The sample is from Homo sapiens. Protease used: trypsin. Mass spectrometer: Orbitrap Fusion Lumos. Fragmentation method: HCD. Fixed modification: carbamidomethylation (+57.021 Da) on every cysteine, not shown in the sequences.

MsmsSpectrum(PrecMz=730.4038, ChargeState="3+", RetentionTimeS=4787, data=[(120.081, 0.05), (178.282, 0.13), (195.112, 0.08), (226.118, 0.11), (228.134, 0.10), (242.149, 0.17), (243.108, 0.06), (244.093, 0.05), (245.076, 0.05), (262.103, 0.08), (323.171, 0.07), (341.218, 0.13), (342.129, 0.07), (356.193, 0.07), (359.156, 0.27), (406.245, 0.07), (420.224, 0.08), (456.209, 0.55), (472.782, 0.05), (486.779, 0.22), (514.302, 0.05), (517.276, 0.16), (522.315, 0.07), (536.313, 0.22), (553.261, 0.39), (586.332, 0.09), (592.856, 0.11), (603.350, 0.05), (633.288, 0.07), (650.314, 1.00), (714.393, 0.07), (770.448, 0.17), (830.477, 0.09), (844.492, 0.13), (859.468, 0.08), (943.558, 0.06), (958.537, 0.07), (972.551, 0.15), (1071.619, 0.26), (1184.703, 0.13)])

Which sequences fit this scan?
IQKDFVIQVIINQPPPPQD, almost certain

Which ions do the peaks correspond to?
ion	m/z
y6	650.314
y4	456.209
y5	553.261
y3	359.156
b9	1071.619
b8²⁺	486.779
b9²⁺	536.313
b2	242.149
b13²⁺	770.448
internal PPPPQ	517.276
b8	972.551
b7	844.492
internal VIQ	341.218
b10	1184.703
b10²⁺	592.856
internal QP	226.118
internal QV	228.134
y2	262.103
internal QPPP	420.224
internal PP	195.112
y3-NH3	342.129
y6-NH3	633.288
internal INQ	356.193
internal QPP	323.171
internal NQ	243.108
y2-NH3	245.076
y2-H2O	244.093
immonium F	120.081

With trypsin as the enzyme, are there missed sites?
Missed sites: 1, after K3.

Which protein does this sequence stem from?
Ubiquitin domain-containing protein 1 (UBTD1, Q9HAC8), residues 209 to 227.

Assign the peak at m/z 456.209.
The m/z 456.209 peak is y4, meaning the last 4 residues (PPQD), charge 1+.